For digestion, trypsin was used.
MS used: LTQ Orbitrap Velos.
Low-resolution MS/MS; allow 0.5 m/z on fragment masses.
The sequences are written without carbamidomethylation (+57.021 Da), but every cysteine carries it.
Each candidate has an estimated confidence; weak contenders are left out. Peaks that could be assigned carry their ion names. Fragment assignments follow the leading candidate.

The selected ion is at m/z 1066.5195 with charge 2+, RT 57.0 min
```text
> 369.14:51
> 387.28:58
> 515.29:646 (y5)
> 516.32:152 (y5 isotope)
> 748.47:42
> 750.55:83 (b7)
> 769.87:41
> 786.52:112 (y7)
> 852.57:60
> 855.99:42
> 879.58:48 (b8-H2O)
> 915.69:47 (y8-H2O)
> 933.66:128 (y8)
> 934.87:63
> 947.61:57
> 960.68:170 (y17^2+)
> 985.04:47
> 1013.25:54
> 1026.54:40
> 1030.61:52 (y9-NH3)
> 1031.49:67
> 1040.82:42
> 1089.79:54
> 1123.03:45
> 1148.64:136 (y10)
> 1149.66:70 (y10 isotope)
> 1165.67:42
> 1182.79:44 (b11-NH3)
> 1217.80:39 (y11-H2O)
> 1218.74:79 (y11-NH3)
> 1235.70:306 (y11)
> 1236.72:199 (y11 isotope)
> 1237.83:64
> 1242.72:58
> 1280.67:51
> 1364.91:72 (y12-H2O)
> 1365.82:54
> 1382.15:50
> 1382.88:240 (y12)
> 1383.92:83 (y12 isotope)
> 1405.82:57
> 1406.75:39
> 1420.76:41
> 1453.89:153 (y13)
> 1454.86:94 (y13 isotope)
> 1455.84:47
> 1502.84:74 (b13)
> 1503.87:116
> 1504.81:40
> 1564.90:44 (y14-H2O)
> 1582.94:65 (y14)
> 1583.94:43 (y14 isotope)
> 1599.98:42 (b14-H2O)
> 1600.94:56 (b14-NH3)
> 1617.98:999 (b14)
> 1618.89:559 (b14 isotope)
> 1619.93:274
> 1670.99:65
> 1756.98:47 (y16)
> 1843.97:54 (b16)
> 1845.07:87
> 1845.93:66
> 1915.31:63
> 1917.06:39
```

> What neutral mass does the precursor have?
2131.024 Da, calculated as (m/z − 1.00728) × 2.

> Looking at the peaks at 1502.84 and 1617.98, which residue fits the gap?
Gap of 115.14 observed, consistent with residue mass 115.03 for aspartate (D).

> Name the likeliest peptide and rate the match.
VLYSSEAFSTNFRDPEAAK - 0.99

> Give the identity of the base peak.
For m/z 1617.98, the assignment is b14: the first 14 residues (VLYSSEAFSTNFRD), charge 1+.

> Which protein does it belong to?
Serpin domain-containing protein (JEQ12_008024, A0A835ZYK2), residues 156 to 174.

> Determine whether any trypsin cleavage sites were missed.
missed=1; after R13.

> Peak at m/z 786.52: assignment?
m/z 786.52: y7, the last 7 residues (RDPEAAK), charge 1+.